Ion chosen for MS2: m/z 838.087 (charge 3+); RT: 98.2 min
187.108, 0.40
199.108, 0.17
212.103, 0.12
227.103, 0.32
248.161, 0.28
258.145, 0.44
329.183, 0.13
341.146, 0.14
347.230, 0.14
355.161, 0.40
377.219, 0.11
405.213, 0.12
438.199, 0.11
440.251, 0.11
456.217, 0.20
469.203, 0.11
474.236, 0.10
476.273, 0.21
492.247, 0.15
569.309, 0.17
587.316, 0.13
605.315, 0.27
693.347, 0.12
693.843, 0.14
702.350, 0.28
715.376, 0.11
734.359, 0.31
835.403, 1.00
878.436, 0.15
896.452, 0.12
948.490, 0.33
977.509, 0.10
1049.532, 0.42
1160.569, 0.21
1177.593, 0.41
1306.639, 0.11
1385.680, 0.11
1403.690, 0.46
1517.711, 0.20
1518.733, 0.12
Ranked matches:
- SVAFSLQYVNPEQTLTEEEVTK [99%]
PTMs: none | Elemental formula: C111H174N26O40 | Calculated monoisotopic mass: 2511.2381 Da | Explained intensity: 90% | Organism: Bacillus subtilis | Measured neutral mass: 2511.239 Da
Fragment matches:
187.108,b2+
199.108,internal PE-CO
212.103,internal NP
227.103,internal PE
248.161,y2+
258.145,b3+
329.183,internal SLQ
341.146,internal NPE
347.230,y3+
355.161,internal PEQ
377.219,a4+
405.213,b4+
469.203,internal NPEQ
474.236,b5-H2O+
476.273,y4+
492.247,b5+
587.316,b6-H2O+
605.315,y5+
693.347,y12-H2O++
693.843,y12-NH3++
702.350,y12++
715.376,b7-H2O+
734.359,y6+
835.403,y7+
878.436,b8-H2O+
896.452,b8+
948.490,y8+
977.509,b9-H2O+
1049.532,y9+
1160.569,y10-NH3+
1177.593,y10+
1306.639,y11+
1385.680,y12-H2O+
1403.690,y12+

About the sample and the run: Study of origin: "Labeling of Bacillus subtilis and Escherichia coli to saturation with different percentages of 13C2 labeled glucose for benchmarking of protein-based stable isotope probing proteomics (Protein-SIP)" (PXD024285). Species in the dataset: Escherichia coli and Bacillus subtilis subsp. subtilis 6051-HGW. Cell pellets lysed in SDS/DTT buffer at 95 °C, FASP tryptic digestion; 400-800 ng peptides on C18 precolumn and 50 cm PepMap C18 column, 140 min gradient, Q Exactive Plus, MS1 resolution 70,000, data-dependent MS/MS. Recorded for this sample: strain: ATCC 6051; material: cells; medium: Bacillus minimal medium with glucose; treatment: glucose-2-13C labeling; dose: 0% 13C2 glucose (natural abundance). The peptides result from digestion with trypsin. Instrument: Q Exactive Plus, HCD.